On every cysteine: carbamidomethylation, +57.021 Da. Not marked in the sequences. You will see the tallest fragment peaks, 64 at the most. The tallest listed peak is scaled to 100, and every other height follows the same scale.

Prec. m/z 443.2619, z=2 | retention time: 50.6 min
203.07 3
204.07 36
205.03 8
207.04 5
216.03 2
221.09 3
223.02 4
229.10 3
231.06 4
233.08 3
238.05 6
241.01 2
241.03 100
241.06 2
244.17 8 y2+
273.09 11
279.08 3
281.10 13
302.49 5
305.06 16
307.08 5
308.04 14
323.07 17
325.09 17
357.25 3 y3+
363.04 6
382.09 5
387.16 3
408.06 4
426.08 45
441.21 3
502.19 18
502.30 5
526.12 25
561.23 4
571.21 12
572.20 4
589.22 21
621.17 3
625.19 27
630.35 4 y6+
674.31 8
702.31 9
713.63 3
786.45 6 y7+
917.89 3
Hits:
1) VRGSEIPK (90%)
Intensity explained: 4%; From protein: Translin-associated protein X (TSNAX, Q99598); Residues: 262-269; Taxon: Homo sapiens; Precursor neutral mass: 884.509 Da; Stretches of unproven order: G3-E5, P7-K8

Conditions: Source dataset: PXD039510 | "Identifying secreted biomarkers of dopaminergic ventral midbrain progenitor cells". Species: Homo sapiens. Conditions of this sample: method: label-free LC-MS/MS, Q Exactive HF-X. The proteins had been digested by trypsin. The method of fragmentation was HCD.